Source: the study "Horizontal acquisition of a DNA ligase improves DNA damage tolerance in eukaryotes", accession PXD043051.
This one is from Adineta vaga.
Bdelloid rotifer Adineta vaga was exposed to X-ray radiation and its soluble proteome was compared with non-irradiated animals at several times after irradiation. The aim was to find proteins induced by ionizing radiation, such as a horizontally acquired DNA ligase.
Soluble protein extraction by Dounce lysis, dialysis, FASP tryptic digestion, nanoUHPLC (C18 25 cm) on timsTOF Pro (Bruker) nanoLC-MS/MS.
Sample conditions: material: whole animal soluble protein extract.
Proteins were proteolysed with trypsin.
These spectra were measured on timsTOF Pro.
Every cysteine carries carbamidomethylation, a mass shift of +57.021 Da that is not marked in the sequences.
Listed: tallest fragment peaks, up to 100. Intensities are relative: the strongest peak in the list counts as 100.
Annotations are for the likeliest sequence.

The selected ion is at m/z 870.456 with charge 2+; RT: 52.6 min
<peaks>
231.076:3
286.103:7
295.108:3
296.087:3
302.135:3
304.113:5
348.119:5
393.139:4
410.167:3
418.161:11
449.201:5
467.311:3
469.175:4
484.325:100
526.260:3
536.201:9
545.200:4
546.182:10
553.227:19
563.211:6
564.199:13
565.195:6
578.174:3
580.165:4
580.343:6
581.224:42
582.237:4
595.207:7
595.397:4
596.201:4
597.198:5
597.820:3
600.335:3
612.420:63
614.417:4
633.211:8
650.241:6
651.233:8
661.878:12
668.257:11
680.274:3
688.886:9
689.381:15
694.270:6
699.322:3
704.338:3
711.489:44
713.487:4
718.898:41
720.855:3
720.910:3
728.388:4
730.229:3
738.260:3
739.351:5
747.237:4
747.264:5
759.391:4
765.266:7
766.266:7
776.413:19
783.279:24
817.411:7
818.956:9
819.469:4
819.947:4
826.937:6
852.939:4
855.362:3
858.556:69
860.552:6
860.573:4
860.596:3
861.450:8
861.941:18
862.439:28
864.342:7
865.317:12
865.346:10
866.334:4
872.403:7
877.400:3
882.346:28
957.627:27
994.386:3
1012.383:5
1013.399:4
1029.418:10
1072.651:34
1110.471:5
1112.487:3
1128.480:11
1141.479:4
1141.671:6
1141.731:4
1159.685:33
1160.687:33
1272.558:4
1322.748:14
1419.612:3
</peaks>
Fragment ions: 484.325 [y4]; 612.420 [y5 +K]; 711.489 [y6 +V]; 858.556 [y7 +F]; 957.627 [y8 +V]; 1072.651 [y9 +D]; 1159.685 [y10 +S]; 580.343 [y10++]; 1322.748 [y11 +Y]; 661.878 [y11++]; 718.898 [y12++ +N]; 776.413 [y13++ +D]; 826.937 [y14++ +T]; 304.113 [b3 +STD]; 418.161 [b4 +N]; 581.224 [b5 +Y]; 668.257 [b6 +S]; 783.279 [b7 +D]; 882.346 [b8 +V]; 1029.418 [b9 +F]; 1128.480 [b10 +V]; 595.397 [y5-NH3]; 1141.671 [y10-H2O]; 286.103 [b3-H2O]; 563.211 [b5-H2O]; 564.199 [b5-NH3]; 650.241 [b6-H2O]; 651.233 [b6-NH3]; 765.266 [b7-H2O]; 864.342 [b8-H2O]; 865.317 [b8-NH3]; 1012.383 [b9-NH3]; 1110.471 [b10-H2O]; 553.227 [a5]; 861.450 [p-H2O++]; 861.941 [p-NH3++]; 302.135 [internal SDV]; 393.139 [internal DNY]; 449.201 [internal SDVF]; 862.439 [p-NH3++ 13C]; 1160.687 [y10 13C]
Top candidate: STDNYSDVFVKPVVR(+14.02), 85%
Calculated mass: 1738.8890 Da; Matched intensity: 74%; Backbone bonds with an ion: 11 of 14; Neutral mass: 1738.897 Da; Order not shown by the fragments: P12-R15